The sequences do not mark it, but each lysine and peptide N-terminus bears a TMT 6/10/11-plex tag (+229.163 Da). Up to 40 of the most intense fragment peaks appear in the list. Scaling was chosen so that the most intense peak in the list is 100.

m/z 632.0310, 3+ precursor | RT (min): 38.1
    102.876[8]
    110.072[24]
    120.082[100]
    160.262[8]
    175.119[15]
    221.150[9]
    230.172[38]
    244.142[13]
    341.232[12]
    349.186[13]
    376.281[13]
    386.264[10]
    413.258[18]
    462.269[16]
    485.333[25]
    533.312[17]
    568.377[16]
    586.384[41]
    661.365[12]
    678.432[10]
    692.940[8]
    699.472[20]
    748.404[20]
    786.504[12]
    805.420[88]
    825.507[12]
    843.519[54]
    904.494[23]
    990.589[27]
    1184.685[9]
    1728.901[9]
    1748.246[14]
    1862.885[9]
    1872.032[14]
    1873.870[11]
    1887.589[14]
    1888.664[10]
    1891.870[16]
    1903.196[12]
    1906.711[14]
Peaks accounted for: 175.12 is y1 +R, 349.19 is y3 +SS, 462.27 is y4 +L, 533.31 is y5 +A, 661.37 is y6 +Q, 748.40 is y7 +S, 805.42 is y8 +G, 904.49 is y9 +V, 386.26 is b2 +GV, 485.33 is b3 +V, 586.38 is b4 +T, 699.47 is b5 +L, 786.50 is b6 +S, 843.52 is b7 +G, 990.59 is b8 +F, 244.14 is y2-18, 568.38 is b4-18, 825.51 is b7-18, 120.08 is immonium F, 230.17 is whole tag
Putative peptide: GVVTLSGFVGSQALSSR (99%)
Calculated mass: 1893.0523 Da; Precursor error: +10.0 ppm; Bonds covered: 14 of 16; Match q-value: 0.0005; Precursor neutral mass: 1893.071 Da

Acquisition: Proteins were subjected to digestion with trypsin. Note that fragmentation was by HCD.